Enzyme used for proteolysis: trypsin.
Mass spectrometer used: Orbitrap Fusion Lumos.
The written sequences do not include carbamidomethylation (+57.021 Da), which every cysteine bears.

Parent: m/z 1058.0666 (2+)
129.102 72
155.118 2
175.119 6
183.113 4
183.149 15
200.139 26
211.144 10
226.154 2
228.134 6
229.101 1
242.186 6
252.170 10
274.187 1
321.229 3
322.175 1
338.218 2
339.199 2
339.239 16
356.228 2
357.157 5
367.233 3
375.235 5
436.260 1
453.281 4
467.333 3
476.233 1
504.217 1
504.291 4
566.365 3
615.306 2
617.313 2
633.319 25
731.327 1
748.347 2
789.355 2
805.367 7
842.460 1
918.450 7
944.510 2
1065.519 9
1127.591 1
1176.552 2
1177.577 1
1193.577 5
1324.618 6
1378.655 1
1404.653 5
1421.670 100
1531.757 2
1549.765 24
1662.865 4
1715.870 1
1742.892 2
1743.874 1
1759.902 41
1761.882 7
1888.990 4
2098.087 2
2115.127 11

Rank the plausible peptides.
NLKPIKPMQFLGDEETVR
Match probability: 0.99

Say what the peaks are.
1421.670 y12, 1759.902 y15, 200.139 a2, 633.319 y5, 1549.765 y13, 339.239 int(LKP), 183.149 int(PI-CO), 2115.127 prec, 211.144 int(PI), 1065.519 y9, 805.367 y7, 918.450 y8, 228.134 b2, 175.119 y1, 1324.618 y11, 242.186 int(LK), 1404.653 y12-NH3, 357.157 int(PMQ), 1193.577 y10, 375.235 y3, 453.281 b4, 566.365 b5, 467.333 int(KPIK), 339.199 b3-NH3, 615.306 y5-H2O, 617.313 int(PMQFL), 338.218 b3-H2O, 1176.552 y10-NH3, 1531.757 y13-H2O, 356.228 b3, 748.347 y6, 944.510 y16^2+, 226.154 int(KP), 229.101 int(PM), 274.187 y2, 731.327 y6-NH3

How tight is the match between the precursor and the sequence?
The deviation from the calculated m/z of 1058.0670 is -0.4 ppm.

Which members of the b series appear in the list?
b2, b3, b4 and b5.

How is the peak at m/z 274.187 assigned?
The peak at m/z 274.187 is y2: the last 2 residues (VR), charge 1+.